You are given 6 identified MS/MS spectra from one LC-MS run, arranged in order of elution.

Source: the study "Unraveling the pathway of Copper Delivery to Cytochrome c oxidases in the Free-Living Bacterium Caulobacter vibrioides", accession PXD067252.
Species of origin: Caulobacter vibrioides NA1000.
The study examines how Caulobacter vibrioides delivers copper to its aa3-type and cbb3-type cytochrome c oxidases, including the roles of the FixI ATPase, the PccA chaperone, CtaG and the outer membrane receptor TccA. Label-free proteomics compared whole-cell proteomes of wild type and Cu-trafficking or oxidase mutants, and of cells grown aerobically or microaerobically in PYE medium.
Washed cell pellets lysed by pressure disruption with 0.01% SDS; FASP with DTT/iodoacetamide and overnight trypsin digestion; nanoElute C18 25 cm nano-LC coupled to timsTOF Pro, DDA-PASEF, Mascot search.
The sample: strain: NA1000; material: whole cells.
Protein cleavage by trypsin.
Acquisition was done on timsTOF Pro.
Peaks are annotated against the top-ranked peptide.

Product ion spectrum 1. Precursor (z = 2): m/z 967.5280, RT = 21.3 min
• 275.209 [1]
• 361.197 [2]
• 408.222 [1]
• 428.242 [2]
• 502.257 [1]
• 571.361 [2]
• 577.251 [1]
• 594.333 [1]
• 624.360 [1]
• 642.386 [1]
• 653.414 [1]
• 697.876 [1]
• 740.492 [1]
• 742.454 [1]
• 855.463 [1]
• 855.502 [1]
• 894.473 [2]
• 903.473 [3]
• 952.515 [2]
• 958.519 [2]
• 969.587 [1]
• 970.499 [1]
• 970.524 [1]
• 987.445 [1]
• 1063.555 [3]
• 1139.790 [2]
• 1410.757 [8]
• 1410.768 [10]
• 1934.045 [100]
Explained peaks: y2 +KK at 275.21; y5 +HQL at 653.41; y7 +DS at 855.46; y9 +HA at 1063.56; y17²⁺ at 903.47; b6 at 642.39; b17²⁺ at 894.47; b6-H2O at 624.36; precursor-H2O²⁺ at 958.52; precursor at 1934.05
Match: KAIDTITAGHADSHQLKK (fairly high, 90%)

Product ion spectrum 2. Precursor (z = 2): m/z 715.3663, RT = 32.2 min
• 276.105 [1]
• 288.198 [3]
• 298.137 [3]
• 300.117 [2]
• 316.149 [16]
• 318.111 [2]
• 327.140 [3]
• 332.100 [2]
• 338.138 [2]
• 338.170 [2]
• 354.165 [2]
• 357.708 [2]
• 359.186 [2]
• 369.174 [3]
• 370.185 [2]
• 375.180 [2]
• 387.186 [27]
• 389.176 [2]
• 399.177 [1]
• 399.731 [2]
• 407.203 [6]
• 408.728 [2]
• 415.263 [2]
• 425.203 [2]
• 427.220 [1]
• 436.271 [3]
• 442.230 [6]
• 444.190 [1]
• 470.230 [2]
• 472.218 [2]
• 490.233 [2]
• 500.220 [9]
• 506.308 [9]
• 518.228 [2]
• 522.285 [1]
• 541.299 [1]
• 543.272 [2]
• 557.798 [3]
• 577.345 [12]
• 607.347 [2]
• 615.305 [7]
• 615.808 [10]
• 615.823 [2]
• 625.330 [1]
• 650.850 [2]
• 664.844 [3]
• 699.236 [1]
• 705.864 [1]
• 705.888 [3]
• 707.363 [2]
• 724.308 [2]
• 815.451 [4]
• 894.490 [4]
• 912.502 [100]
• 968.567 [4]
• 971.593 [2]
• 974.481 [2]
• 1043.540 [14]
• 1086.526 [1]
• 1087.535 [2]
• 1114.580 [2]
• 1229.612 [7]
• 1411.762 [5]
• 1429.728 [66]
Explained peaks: y2 +LR at 288.20; y4 +AF at 506.31; y5 +A at 577.35; y6²⁺ +H at 357.71; y7 +T at 815.45; y8 +P at 912.50; y9 +M at 1043.54; y9²⁺ at 522.29; y10 +A at 1114.58; y10²⁺ at 557.80; y11 +D at 1229.61; y11²⁺ at 615.31; y12²⁺ +V at 664.84; b3 +TVD at 316.15; b4 +A at 387.19; b5 +M at 518.23; y8-H2O at 894.49; b3-H2O at 298.14; b4-H2O at 369.17; b5-H2O at 500.22; a5 at 490.23; precursor at 1429.73; internal-DAM at 318.11; internal-PTHA at 407.20; y11²⁺+i at 615.81
Match: TVDAMPTHAAFLR (high, 99%)

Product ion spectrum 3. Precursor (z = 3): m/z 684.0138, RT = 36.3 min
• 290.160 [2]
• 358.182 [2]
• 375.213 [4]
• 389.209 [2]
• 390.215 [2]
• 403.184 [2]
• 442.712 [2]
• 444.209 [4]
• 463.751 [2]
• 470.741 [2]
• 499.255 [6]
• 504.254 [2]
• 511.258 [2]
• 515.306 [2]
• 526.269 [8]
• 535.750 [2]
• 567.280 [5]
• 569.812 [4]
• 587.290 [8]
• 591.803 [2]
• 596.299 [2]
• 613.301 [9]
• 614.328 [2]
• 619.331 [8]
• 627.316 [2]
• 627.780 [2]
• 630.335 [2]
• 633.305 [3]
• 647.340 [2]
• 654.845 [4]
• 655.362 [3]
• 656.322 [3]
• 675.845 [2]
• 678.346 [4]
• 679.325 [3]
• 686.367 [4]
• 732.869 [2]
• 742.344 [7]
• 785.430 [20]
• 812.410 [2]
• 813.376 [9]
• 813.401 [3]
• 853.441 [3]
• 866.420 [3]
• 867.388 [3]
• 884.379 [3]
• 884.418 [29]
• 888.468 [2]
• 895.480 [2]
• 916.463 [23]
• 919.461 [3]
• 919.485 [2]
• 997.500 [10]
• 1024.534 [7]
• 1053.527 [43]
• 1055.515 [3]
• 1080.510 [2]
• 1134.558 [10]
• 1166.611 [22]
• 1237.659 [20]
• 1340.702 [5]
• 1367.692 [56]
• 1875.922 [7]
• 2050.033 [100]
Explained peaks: y3 +VDR at 389.21; y4 +H at 526.27; y5 +S at 613.30; y6 +E at 742.34; y7 +A at 813.38; y8 +A at 884.42; y8²⁺ at 442.71; y9 +L at 997.50; y9²⁺ at 499.26; y10 +H at 1134.56; y11²⁺ +M at 633.31; b3 +AFR at 375.21; b5 +PD at 587.29; b6 +V at 686.37; b7 +V at 785.43; b8 +M at 916.46; b9 +H at 1053.53; b10 +L at 1166.61; b11 +A at 1237.66; b11²⁺ at 619.33; b12²⁺ +A at 654.85; b17 at 1875.92; y8-H2O at 866.42; y8-NH3 at 867.39; b3-NH3 at 358.18; a8 at 888.47; precursor-NH3³⁺ at 678.35; precursor at 2050.03; internal-PDVVMH at 679.33
Match: AFRPDVVMHLAAESHVDR (high, 99%)

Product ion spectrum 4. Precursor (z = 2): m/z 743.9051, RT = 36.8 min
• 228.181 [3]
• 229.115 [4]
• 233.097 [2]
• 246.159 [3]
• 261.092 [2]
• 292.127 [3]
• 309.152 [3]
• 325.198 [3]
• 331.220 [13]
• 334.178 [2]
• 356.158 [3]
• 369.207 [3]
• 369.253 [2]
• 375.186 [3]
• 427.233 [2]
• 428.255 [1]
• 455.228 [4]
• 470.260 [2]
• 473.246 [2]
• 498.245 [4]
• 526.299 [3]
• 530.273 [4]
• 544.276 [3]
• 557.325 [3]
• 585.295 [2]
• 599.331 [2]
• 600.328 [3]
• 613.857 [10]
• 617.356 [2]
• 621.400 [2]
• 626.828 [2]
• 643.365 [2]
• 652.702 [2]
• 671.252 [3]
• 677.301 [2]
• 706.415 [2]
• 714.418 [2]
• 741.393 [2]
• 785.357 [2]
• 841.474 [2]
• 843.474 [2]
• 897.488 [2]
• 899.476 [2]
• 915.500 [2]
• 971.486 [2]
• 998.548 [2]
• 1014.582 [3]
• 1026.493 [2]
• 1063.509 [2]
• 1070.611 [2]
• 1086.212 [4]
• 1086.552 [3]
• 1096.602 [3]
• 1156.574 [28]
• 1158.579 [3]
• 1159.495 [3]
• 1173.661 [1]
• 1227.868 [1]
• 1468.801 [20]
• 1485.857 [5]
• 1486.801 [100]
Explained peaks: y2 +RR at 331.22; y8 at 915.50; y9 +V at 1014.58; y10²⁺ +V at 557.33; y11²⁺ +I at 613.86; b2 +EM at 261.09; b4 +IV at 473.25; b11 at 1156.57; y5-NH3 at 599.33; y8-H2O at 897.49; y10-NH3 at 1096.60; b3-H2O at 356.16; b4-H2O at 455.23; a2 at 233.10; precursor at 1486.80; internal-IVVG at 369.25
Match: EMIVVGIEGIDRR (fairly high, 90%)

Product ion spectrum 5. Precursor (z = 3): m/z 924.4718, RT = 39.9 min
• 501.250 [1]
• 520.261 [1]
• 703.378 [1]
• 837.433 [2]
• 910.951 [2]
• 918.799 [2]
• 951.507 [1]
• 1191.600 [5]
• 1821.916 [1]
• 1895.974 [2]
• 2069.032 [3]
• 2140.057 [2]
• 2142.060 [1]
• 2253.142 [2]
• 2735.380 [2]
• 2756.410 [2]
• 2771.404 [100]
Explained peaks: y9 at 951.51; y19 at 2069.03; y20 +A at 2140.06; y21 +L at 2253.14; y22²⁺ +E at 1191.60; b6 at 703.38; b15²⁺ at 837.43; b16²⁺ +F at 910.95; b4-H2O at 501.25; precursor-NH3³⁺ at 918.80; precursor at 2771.40
Match: FNKELAGDGWLEANKFPTATFVSTK (fairly high, 90%)

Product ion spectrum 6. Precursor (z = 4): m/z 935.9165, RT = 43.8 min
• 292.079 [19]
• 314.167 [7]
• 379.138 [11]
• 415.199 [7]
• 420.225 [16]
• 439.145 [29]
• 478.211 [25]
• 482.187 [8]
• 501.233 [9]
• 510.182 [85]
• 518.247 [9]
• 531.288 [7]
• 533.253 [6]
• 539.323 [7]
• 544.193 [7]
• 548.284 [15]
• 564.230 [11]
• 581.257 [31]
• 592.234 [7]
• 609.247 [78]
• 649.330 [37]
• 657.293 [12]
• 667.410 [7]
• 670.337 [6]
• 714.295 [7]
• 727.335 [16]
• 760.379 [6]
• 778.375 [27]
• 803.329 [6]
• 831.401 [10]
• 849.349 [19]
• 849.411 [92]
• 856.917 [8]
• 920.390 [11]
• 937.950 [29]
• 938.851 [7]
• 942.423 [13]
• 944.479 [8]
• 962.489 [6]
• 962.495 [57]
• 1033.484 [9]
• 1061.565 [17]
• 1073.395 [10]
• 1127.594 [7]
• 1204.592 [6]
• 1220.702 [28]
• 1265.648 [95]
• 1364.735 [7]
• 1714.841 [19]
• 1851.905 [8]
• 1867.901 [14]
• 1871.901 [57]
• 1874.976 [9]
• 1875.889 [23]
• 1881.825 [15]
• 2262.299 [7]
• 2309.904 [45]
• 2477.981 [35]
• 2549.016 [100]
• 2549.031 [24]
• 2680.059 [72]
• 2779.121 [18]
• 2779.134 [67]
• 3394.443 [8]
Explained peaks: y4 at 420.23; y5 +Q at 548.28; y6 +T at 649.33; y7 +E at 778.38; y8 +A at 849.41; y9 +I at 962.50; y10 +V at 1061.57; y10²⁺ at 531.29; b7 at 714.30; b10 +DED at 1073.40; b21 at 2309.90; b23 +PA at 2477.98; b24 +A at 2549.02; b25 +M at 2680.06; b26 +V at 2779.13; y8-H2O at 831.40; y9-H2O at 944.48; b5-H2O at 482.19; internal-WDI at 415.20
Match: APESDDVDEDWDIEDDHPTGAPAAMVIAETQAAMK (fairly high, 90%)